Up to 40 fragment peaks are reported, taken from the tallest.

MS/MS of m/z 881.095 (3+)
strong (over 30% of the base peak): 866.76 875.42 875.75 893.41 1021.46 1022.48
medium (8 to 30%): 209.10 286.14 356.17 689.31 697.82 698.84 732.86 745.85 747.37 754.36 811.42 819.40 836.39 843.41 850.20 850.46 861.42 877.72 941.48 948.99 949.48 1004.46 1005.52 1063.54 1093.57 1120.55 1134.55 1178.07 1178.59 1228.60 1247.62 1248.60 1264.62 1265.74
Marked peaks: prec-NH3 3+ M+1 (875.75), y8 (1021.46), y7 (893.41), prec-NH3 3+ (875.42), y10 (1247.62), b13 2+ (754.36), b12 2+ (697.82), y9 (1134.55), y6 (836.39), b12-NH3 2+ (689.31), y16 2+ (1005.52), y19 2+ (1178.07), y20 3+ (819.40), y20 2+ (1228.60), y18 2+ (1120.55), y12 2+ (745.85), y15 2+ (948.99)
Possible sequences:
#1 [Carbamyl]-AATDDDLHRINELIQGNMQRC[Carbamidomethyl]K, secure
Modified residues: carbamylation on the N-terminus and carbamidomethylation on C21; Calculated mass: 2640.2497 Da; Matched intensity: 55%; Bond coverage: 11 of 21; From protein: Histone deacetylase complex subunit SAP130 (SAP130, Q9H0E3); Organism: Homo sapiens; Precursor neutral mass: 2640.263 Da; Residues whose order the peaks leave open: A1-A2, H8-I10, N11-E12, N17-K22

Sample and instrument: This one is from Homo sapiens. Recorded for this sample: strain: U2OS; treatment: hydroxyurea; time: 24 h; extract: His10-SUMO-2 conjugate purification (denaturing). Protein digestion was performed with trypsin. Fragmentation technique: HCD.